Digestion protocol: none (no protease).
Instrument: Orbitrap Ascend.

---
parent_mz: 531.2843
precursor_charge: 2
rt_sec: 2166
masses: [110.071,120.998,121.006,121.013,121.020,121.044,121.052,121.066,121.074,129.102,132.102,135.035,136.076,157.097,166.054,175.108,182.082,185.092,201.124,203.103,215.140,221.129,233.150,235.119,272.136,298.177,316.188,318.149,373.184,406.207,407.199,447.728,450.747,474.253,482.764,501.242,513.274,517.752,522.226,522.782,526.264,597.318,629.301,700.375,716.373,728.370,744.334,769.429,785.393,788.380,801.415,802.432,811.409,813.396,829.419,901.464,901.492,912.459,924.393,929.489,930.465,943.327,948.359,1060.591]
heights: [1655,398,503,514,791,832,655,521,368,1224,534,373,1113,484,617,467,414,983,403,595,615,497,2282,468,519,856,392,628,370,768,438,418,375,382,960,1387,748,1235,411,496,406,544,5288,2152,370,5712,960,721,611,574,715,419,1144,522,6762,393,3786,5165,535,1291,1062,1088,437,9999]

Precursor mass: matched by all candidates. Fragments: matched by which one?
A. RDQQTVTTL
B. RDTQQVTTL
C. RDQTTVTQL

Answer: B (RDTQQVTTL). Series b and y, matched ions: 7 for A, 9 for B and 4 for C.

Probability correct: 0.99
Peaks accounted for:
ion	m/z
y(1)	132.102
int. TT-CO	175.108
int. TT-H2O	185.092
int. VT	201.124
int. TT	203.103
y(2)-H2O	215.140
y(2)	233.150
b(2)	272.136
y(3)-H2O	316.188
b(3)	373.184
b(7)-H2O^2	406.207
b(4)	501.242
b(5)	629.301
a(6)	700.375
b(6)	728.370
b(7)-H2O	811.409
b(7)	829.419
b(8)-H2O	912.459
b(8)	930.465